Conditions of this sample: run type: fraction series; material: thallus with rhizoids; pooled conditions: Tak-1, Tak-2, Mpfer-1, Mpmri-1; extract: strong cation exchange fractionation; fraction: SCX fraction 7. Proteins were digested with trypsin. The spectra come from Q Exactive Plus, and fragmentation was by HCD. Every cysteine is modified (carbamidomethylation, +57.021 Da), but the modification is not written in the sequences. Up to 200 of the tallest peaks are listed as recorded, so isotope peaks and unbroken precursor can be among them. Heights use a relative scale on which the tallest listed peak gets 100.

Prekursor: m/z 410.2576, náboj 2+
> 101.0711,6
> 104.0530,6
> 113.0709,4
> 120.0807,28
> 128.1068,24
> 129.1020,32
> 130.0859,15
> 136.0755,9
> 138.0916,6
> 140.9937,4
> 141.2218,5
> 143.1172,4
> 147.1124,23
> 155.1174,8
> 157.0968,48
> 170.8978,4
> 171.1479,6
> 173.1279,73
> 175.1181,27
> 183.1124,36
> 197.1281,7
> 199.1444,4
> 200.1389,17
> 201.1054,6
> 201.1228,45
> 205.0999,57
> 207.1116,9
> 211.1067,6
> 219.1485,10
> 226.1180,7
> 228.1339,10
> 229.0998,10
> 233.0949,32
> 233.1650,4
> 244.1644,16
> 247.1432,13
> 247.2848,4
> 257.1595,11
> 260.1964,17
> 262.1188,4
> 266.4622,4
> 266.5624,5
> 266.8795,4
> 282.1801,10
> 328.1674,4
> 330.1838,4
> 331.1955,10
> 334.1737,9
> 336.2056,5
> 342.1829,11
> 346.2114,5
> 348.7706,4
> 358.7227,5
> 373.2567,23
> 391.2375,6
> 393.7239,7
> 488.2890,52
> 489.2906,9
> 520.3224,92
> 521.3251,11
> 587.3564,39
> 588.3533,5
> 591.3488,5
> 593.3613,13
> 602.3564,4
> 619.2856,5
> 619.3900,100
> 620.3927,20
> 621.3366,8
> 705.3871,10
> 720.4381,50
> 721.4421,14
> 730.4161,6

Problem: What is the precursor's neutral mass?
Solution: Using (m/z − 1.00728) × 2, the mass is 818.501 Da.

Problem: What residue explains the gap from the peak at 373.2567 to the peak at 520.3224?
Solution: Between the peaks lies a gap of 147.0657, matching phenylalanine (F), for which the residue mass is 147.0684.

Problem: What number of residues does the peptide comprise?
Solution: Length: 7 residues.

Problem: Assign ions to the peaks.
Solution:
175.1181: y1+
373.2567: y3+
520.3224: y4+
619.3900: y5+
720.4381: y6+
201.1228: b2+
257.1595: y2-NH3+
183.1124: b2-H2O+
282.1801: b3-H2O+
173.1279: a2+
171.1479: internal VV-CO
199.1444: internal VV
219.1485: internal VF-CO
247.1432: internal VF
346.2114: internal VFV
120.0807: immonium F
521.3251: y4+ isotope
620.3927: y5+ isotope
721.4421: y6+ isotope

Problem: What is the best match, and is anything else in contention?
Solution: VTVFVVR
Confidence in the match: secure, 98%
Probable second peptide in the scan: LNFLSPK (2+), giving y1+ 147.1124, b2+ 228.1339, y2+ 244.1644, y3+ 331.1955, b4+ 488.2890, y5+ 591.3488, y6+ 705.3871